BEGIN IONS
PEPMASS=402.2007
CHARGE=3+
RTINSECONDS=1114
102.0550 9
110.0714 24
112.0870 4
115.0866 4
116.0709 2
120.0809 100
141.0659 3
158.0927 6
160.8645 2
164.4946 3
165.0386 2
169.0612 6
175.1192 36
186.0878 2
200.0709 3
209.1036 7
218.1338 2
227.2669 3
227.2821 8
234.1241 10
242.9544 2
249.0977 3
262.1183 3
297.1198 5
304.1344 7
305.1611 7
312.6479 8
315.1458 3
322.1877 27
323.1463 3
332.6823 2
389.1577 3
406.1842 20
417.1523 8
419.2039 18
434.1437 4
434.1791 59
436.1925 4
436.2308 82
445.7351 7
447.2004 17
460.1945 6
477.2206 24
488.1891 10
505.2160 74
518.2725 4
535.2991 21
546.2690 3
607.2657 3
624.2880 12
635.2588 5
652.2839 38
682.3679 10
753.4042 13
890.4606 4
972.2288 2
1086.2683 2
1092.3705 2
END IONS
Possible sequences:
  EGQHAFVNFR (near certain)
Modifications: none | Molecular formula: C54H77N17O15 | Theoretical neutral mass: 1203.5785 Da | Error: +1.5 ppm | Backbone bonds with an ion: 7 of 9 | Neutral mass: 1203.580 Da | Order not fixed by the main ion series: E1-Q3
Peak assignments: 175.1192 is y1; 322.1877 is y2; 436.2308 is y3; 535.2991 is y4; 682.3679 is y5; 753.4042 is y6; 890.4606 is y7; 445.7351 is y7 2+; 262.1183 is b5 2+; 158.0927 is y1-NH3; 305.1611 is y2-NH3; 419.2039 is y3-NH3; 518.2725 is y4-NH3; 169.0612 is b2-H2O; 297.1198 is b3-H2O; 434.1791 is b4-H2O; 505.2160 is b5-H2O; 652.2839 is b6-H2O; 102.0550 is a1; 186.0878 is GQ internal; 209.1036 is HA internal; 323.1463 is GQH internal; 110.0714 is immonium H; 112.0870 is immonium R-NH3; 120.0809 is immonium F

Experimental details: Proteolysis was carried out with trypsin. Fragmentation technique: HCD.